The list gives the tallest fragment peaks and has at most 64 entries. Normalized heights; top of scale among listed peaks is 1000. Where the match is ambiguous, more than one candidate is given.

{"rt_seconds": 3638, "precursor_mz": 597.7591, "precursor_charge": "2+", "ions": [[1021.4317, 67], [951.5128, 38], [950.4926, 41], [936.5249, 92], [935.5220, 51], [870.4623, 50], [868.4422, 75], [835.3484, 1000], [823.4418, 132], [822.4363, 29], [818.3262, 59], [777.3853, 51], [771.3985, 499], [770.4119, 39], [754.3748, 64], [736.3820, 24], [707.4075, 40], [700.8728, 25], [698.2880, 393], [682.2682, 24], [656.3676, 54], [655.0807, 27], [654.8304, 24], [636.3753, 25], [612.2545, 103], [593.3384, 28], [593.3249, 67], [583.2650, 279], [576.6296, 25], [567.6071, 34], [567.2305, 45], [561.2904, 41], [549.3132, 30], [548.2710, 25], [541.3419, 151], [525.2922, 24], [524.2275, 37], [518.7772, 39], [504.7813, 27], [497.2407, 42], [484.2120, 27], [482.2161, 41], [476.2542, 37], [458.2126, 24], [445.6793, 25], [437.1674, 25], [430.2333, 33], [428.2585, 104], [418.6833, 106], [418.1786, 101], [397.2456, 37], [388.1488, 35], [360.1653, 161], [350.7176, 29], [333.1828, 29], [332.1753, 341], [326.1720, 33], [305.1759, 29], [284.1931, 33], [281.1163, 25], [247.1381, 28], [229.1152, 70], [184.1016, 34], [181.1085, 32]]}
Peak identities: 482.2161 y3 +C(+57.02)FR | 583.2650 y4 +T | 698.2880 y5 +D | 835.3484 y6 +H | 418.1786 y6^2 | 1021.4317 y7 +W | 360.1653 b2 +(+26.02)-FW | 612.2545 b4 +HD | 437.1674 b6^2 +TC(+57.02) | 818.3262 y6-NH3 | 332.1753 a2 | 418.6833 y6^2+i
Rank 1: (+26.02)-FWHDTC(+57.02)FR 0.70; else other 0.30

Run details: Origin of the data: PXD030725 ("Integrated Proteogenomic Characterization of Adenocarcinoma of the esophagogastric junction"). Organism(s): Homo sapiens. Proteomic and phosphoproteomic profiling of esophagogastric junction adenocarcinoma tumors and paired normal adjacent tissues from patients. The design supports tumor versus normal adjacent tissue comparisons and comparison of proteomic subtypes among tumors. Conditions of this sample: material: esophagogastric junction tissue. The proteins were cleaved with trypsin. Instrument: autoflex.